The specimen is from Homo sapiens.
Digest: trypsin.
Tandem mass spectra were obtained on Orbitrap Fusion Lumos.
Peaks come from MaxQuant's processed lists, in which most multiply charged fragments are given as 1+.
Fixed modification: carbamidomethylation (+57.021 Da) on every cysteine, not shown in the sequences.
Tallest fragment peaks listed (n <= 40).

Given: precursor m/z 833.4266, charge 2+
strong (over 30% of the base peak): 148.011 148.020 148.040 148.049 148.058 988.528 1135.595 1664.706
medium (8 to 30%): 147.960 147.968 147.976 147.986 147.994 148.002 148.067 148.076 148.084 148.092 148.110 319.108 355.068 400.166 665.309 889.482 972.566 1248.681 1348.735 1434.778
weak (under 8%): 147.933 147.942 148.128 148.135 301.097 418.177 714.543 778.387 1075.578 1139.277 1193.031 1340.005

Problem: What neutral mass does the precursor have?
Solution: It is 1664.839 Da, since (m/z − 1.00728) × 2 gives that value.

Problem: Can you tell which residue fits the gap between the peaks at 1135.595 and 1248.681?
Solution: A difference of 113.086 is observed; it matches leucine or isoleucine (L/I), residue mass 113.084.

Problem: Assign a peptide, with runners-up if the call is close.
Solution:
1. ACSVIFPLIYSEMK[+8.0142] [99%]

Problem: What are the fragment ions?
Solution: 301.097 is b3-H2O, 319.108 is b3, 400.166 is b4-H2O, 418.177 is b4, 665.309 is y5, 778.387 is y6, 988.528 is y8, 1135.595 is y9, 1248.681 is y10, 1434.778 is y12